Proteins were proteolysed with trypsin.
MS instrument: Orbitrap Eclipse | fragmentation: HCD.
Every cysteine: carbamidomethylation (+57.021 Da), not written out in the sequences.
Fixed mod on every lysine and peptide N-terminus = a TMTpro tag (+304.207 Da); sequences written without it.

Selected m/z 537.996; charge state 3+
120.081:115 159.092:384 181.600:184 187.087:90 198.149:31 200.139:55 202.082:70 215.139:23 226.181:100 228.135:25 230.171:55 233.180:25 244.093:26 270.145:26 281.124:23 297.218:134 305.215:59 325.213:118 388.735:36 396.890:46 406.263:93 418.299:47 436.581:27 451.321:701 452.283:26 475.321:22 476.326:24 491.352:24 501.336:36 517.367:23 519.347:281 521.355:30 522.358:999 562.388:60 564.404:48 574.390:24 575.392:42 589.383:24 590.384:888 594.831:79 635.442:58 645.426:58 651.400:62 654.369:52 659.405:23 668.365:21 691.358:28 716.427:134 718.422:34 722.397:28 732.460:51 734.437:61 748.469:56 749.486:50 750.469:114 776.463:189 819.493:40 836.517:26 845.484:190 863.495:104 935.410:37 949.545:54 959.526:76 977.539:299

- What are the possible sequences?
  TLAWSNIAK
How sure: firm, 99%

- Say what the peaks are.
  451.321 -> y1; 522.358 -> y2; 635.442 -> y3; 749.486 -> y4; 836.517 -> y5; 406.263 -> b1; 519.347 -> b2; 590.384 -> b3; 776.463 -> b4; 863.495 -> b5; 977.539 -> b6; 732.460 -> y4-NH3; 819.493 -> y5-NH3; 501.336 -> b2-H2O; 845.484 -> b5-H2O; 959.526 -> b6-H2O; 491.352 -> a2; 562.388 -> a3; 748.469 -> a4; 949.545 -> a6; 200.139 -> int(NI-CO); 202.082 -> int(SN); 228.135 -> int(NI); 159.092 -> Imm-W; 305.215 -> whole tag

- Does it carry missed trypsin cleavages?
  Count: 0.

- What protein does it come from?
  Protein FAN (Nsmaf, O35242), residues 614 to 622; number of other genes with the same peptide: 1.

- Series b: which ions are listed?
  b1, b2, b3, b4, b5 and b6.